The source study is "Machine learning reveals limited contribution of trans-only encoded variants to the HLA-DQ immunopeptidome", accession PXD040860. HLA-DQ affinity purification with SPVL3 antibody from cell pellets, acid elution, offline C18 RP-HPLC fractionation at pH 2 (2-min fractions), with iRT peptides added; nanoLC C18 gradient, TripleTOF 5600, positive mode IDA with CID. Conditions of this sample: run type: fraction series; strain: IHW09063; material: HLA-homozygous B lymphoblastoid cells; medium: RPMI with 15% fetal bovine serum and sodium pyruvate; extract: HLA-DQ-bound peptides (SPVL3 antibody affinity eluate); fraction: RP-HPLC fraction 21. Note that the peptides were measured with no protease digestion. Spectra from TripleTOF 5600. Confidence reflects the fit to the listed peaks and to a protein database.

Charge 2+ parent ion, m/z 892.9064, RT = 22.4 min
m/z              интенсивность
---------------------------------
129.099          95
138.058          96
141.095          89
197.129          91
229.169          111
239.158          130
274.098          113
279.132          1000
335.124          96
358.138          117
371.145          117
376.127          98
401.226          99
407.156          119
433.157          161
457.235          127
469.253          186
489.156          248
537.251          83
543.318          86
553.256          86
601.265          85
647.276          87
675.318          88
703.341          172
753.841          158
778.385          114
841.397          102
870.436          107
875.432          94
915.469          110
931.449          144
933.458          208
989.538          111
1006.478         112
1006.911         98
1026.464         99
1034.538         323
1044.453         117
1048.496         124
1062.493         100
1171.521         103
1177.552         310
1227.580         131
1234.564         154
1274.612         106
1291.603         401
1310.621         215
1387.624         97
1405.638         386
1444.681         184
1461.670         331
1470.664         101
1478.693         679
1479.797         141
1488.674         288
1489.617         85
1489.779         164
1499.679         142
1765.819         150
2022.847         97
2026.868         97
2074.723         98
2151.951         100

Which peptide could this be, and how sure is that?
1. EDMVFRGNIDNNTPY [almost certain, 99%]

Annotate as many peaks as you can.
y2	279.132
b3	376.127
y11-NH3^2+	647.276
b12^2+	703.341
b13^2+	753.841
b6	778.385
b8-H2O	931.449
a9	1034.538
b9-H2O	1044.453
b9	1062.493
b10	1177.552
b11-NH3	1274.612
b11	1291.603
y11	1310.621
b12-H2O	1387.624
b12	1405.638
b13-H2O	1488.674
b13-NH3	1489.617